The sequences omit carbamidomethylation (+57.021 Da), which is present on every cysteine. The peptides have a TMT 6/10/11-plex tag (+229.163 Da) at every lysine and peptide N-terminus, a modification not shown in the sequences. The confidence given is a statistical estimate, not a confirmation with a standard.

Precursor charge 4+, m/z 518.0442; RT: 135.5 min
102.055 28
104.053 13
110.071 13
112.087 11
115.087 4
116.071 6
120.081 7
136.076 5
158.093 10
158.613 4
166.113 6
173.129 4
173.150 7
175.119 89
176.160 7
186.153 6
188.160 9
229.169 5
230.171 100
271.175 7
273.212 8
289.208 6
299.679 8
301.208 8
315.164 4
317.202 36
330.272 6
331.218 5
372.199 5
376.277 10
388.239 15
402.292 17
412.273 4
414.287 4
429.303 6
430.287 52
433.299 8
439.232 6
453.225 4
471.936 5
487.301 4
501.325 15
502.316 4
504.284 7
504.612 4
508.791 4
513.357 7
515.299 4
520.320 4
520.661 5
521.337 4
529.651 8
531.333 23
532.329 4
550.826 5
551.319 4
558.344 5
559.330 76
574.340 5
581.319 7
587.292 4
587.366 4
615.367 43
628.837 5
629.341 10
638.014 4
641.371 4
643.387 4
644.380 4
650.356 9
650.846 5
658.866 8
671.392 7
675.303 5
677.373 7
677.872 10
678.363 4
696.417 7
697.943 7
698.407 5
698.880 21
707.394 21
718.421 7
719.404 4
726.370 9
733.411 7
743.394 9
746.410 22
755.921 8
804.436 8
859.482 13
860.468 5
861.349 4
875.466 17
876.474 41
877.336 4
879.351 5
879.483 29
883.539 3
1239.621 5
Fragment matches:
mz,ion
230.171,intact tag
175.119,y1
559.330,b3
430.287,b2
317.202,b1
102.055,Imm-E
531.333,a3
698.880,y9-NH3++
707.394,y9++
402.292,a2
112.087,Imm-R-NH3
158.093,y1-NH3
726.370,y5-NH3
650.356,y8-NH3++
743.394,y5
658.866,y8++
755.921,y10++
504.284,y10+++
671.392,int. PSEK
289.208,a1
166.113,y2++
471.936,y9+++
574.340,int. SEK
550.826,y6++
331.218,y2
372.199,y5++
412.273,b2-H2O
315.164,y4-NH3++
Potential peptides:
1. SLEPPSEKPWERR (confidence 0.99)
Mods: only the fixed ones; Chemical formula: C87[13C]8H151N23[15N]2O26; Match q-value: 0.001; Source protein: Gem-associated protein 8 (Gemin8, Q8BHE1); Position in protein: 181-193; Observed mass: 2068.148 Da

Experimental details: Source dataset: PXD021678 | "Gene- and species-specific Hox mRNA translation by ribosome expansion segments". Taxon: Mus musculus. The sample: strain: C3H/10T1/2; material: cell lysate; extract: 4xS1m aptamer RNA pulldown, RNase A eluate. Digested with trypsin. Run on LTQ Orbitrap Elite, fragmented with HCD.